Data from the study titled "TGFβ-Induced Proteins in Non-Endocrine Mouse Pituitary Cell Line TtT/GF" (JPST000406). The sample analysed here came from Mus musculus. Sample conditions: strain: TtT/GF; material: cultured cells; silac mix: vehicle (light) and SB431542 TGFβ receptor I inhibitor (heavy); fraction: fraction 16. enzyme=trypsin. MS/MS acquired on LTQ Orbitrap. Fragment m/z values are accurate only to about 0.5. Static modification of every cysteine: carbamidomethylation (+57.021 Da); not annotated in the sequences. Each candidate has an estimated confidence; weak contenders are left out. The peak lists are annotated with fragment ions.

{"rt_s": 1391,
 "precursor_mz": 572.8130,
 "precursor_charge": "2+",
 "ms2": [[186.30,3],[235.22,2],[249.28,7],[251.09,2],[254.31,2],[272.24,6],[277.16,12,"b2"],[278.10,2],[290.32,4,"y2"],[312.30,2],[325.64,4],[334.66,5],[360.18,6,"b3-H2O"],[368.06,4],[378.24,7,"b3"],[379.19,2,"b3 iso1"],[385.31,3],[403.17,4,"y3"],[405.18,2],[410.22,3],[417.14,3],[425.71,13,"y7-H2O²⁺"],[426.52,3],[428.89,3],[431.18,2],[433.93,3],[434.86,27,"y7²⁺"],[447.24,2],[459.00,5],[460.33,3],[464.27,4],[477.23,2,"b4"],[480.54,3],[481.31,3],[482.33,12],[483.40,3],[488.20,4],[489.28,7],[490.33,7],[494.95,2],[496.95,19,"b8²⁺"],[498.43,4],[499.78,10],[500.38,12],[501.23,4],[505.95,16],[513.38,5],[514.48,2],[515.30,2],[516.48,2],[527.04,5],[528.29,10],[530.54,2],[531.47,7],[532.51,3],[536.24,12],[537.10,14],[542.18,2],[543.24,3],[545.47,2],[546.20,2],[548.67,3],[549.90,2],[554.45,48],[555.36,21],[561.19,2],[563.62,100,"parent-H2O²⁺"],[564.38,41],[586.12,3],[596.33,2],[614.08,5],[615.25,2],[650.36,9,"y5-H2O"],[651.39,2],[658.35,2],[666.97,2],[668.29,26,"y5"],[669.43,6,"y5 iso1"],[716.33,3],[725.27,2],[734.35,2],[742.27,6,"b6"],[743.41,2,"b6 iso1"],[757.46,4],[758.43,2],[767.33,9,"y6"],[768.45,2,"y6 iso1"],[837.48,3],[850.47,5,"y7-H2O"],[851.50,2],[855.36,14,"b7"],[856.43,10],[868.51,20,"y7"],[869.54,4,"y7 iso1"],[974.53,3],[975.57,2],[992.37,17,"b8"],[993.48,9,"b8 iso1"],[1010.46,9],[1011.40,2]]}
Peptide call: FETVHQIHK[Label:13C(6)]
Assignment confidence: confident
Elemental formula: C46[13C]6H79N15O14
Calculated monoisotopic mass: 1143.6132 Da
Error: -1.5 ppm
Explained intensity: 44%
Bond coverage: 6 of 8
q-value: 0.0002
Taxon: Mus musculus
Observed mass: 1143.611 Da
Order not shown by the fragments: F1-E2, H5-Q6